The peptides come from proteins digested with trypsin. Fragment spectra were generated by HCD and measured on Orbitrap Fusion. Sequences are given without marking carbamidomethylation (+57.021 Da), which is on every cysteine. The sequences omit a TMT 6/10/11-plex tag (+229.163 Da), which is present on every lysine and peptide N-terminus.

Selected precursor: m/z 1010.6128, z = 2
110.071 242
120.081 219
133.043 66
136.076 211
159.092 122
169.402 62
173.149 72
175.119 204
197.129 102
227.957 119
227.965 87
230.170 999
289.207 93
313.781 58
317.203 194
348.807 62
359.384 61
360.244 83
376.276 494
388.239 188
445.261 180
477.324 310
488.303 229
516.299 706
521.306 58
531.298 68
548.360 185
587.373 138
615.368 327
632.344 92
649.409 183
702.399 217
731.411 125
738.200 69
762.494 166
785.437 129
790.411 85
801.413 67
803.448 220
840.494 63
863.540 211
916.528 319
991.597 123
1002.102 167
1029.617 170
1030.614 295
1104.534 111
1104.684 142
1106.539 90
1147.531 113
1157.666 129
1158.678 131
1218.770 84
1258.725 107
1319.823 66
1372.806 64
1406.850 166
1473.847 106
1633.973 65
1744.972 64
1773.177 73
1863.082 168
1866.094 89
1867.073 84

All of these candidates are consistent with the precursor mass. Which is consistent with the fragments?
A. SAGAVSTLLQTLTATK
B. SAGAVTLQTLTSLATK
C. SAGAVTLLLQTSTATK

Answer: A
The matched b and y ions number 19 for A, 8 for B and 9 for C.

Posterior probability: 0.90
Interpreted peaks: 230.170 [tag ion], 289.207 [a1], 317.203 [b1], 360.244 [a2], 376.276 [y1], 388.239 [b2], 445.261 [b3], 477.324 [y2], 488.303 [a4], 516.299 [b4], 548.360 [y3], 587.373 [a5], 615.368 [b5], 649.409 [y4], 702.399 [b6], 762.494 [y5], 785.437 [b7-18], 803.448 [b7], 863.540 [y6], 916.528 [b8], 991.597 [y7], 1002.102 [parent-17^2], 1029.617 [b9], 1104.684 [y8], 1157.666 [b10], 1158.678 [b10 isotope], 1258.725 [b11]